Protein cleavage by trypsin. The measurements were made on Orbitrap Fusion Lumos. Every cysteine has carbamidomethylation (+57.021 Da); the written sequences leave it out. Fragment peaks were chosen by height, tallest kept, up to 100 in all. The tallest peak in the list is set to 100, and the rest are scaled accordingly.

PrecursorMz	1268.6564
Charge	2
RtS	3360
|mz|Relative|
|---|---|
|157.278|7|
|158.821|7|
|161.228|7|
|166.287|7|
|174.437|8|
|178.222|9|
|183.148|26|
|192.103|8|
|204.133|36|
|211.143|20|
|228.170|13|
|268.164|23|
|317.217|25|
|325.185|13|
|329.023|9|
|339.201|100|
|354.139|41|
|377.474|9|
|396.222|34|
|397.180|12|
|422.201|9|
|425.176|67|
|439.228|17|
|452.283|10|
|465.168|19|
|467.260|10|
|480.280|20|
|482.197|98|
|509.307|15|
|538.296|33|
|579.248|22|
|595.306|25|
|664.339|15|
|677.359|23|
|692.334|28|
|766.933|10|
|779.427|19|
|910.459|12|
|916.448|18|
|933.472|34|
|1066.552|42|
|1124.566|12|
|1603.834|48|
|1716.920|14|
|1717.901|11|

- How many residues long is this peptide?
  It has 24 residues.

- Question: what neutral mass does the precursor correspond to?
  By the relation M = (m/z − 1.00728) × 2, M is 2535.298 Da.

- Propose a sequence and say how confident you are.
  1. [-17.0265]-QQNAGPLQLPLNNVGVMALDYLGK, 0.99

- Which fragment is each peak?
  339.201 internal PLQ, 482.197 b5, 425.176 b4, 1603.834 y15, 1066.552 y10, 354.139 b3, 204.133 y2, 933.472 b9, 396.222 internal GPLQ, 538.296 internal PLNNV, 692.334 b7, 183.148 internal PL-28, 595.306 y5, 317.217 y3, 268.164 internal GPL, 579.248 b6, 211.143 internal PL, 480.280 y4, 465.168 b5-17, 779.427 y7, 916.448 b9-17, 439.228 internal PLNN, 664.339 a7, 1716.920 y16, 325.185 internal PLN, 910.459 y8, 397.180 a4, 452.283 internal PLQL

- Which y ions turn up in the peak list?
  y2, y3, y4, y5, y7, y8, y10, y15 and y16.

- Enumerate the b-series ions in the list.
  b3, b4, b5, b6, b7 and b9.

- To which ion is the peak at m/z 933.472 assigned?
  The signal at m/z 933.472 corresponds to b9, namely the first 9 residues (QQNAGPLQL), charge 1+.